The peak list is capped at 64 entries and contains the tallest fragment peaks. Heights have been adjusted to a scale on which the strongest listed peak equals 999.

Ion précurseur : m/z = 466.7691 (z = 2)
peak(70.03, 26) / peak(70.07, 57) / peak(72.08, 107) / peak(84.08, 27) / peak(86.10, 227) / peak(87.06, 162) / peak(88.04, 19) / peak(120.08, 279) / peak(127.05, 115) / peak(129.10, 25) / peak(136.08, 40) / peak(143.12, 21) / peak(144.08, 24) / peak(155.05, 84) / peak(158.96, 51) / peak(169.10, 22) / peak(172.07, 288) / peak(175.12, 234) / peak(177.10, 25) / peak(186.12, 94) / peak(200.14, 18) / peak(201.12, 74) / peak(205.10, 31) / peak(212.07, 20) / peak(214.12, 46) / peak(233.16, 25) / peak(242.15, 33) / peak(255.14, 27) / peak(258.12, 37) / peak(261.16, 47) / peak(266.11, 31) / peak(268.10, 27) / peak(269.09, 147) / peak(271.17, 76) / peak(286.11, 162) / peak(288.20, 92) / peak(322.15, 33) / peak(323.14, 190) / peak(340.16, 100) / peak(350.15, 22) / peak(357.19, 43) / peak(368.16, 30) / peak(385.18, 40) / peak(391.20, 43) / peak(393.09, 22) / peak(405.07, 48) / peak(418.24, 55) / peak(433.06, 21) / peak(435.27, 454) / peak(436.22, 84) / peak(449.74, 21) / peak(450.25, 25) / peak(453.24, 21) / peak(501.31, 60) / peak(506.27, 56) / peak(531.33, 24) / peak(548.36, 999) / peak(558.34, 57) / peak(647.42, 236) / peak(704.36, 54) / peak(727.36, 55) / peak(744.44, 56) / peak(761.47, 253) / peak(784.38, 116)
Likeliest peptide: GNNVLFIR [0.99]
Mods: none; Elemental formula: C42H69N13O11; Precursor mass error: -0.3 ppm; Share of listed intensity explained: 72%; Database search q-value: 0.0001; Species: Nitrososphaera viennensis; Measured neutral mass: 931.524 Da
Interpreted peaks:
immonium V	72.08
immonium L/I	86.10
immonium N	87.06
immonium F	120.08
a2	144.08
b2-NH3	155.05
b2	172.07
y1	175.12
NV-CO internal	186.12
NV internal	214.12
LF-CO internal	233.16
a3	258.12
LF internal	261.16
b3-H2O	268.10
b3-NH3	269.09
y2-NH3	271.17
b3	286.11
y2	288.20
a4	357.19
b4-NH3	368.16
b4	385.18
y3-NH3	418.24
y3	435.27
y4-NH3	531.33
y4	548.36
y5	647.42
y6-NH3	744.44
y6	761.47

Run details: The biological material was derived from Nitrososphaera viennensis EN76. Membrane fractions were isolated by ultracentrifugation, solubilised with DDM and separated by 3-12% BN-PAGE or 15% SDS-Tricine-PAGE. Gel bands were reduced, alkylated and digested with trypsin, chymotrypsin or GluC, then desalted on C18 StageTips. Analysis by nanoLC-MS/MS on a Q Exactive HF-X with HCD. Experimental condition: strain: EN76; material: membrane fraction; medium: freshwater medium with ammonium chloride and pyruvate; setting: continuous bioreactor culture; extract: n-dodecyl-beta-D-maltoside solubilised membrane proteins, gel bands. enzyme=trypsin. Where isotope peaks gave a fragment's charge, it was converted to its singly charged m/z.